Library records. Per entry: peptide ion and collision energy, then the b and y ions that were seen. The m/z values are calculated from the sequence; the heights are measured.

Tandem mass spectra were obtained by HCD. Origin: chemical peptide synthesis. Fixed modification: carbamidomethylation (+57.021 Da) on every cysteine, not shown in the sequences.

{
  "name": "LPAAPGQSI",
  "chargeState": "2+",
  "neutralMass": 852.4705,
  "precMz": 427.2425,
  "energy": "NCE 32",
  "mz_values": [132.102, 219.134, 353.218, 635.351, 507.293, 282.181, 211.144, 501.267, 722.383, 450.271],
  "intensity_values": [100, 86, 77, 37, 36, 27, 26, 14, 13, 5],
  "assignment": ["y1", "y2", "b4", "b7", "b6", "b3", "b2", "y5", "b8", "b5"]
}

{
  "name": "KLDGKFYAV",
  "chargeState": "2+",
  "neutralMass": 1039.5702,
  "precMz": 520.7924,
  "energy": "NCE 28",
  "mz_values": [799.398, 912.483, 462.253, 189.123, 852.461, 923.499, 684.372, 426.734, 118.086, 542.330, 357.213, 242.186, 689.398, 414.235, 499.255, 352.187, 345.203, 627.350],
  "intensity_values": [100, 79, 58, 43, 39, 25, 25, 24, 24, 21, 20, 20, 18, 7, 5, 4, 3, 2],
  "assignment": ["y7", "y8", "b8^2+", "y2", "b7", "b8", "y6", "b7^2+", "y1", "b5", "b3", "b2", "b6", "b4", "y4", "y3", "b6^2+", "y5"]
}

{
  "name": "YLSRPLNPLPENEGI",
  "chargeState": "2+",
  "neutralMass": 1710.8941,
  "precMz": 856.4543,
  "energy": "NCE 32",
  "mz_values": [1054.604, 658.304, 844.468, 520.288, 1280.700, 471.264, 730.425, 941.520, 432.209, 422.737, 1394.743, 868.441, 1435.754, 132.102, 189.123, 277.155, 762.396, 318.166, 527.806, 771.388, 561.251, 1523.785, 617.341, 1348.722, 1580.807, 982.484, 1151.657, 1192.621, 364.187, 576.332, 640.854],
  "intensity_values": [100, 44, 42, 11, 10, 8, 7, 7, 6, 5, 4, 4, 4, 2, 2, 2, 2, 2, 1, 1, 1, 1, 1, 1, 1, 1, 1, 1, 1, 1, 1],
  "assignment": ["b9", "y6", "b7", "b4", "b11", "b8^2+", "b6", "b8", "y4", "b7^2+", "b12", "y8", "y13", "y1", "y2", "b2", "b13^2+", "y3", "b9^2+", "y7", "y5", "b13", "b5", "y12", "b14", "y9", "b10", "y11", "b3", "b10^2+", "b11^2+"]
}

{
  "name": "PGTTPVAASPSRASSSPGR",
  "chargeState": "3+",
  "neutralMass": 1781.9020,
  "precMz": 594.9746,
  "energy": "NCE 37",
  "mz_values": [713.873, 843.432, 155.081, 256.129, 615.813, 175.119, 580.294, 764.397, 357.177, 665.347, 814.921],
  "intensity_values": [100, 30, 29, 28, 19, 19, 13, 11, 10, 10, 7],
  "assignment": ["y15^2+", "y18^2+", "b2", "b3", "y13^2+", "y1", "y12^2+", "y16^2+", "b4", "y14^2+", "y17^2+"]
}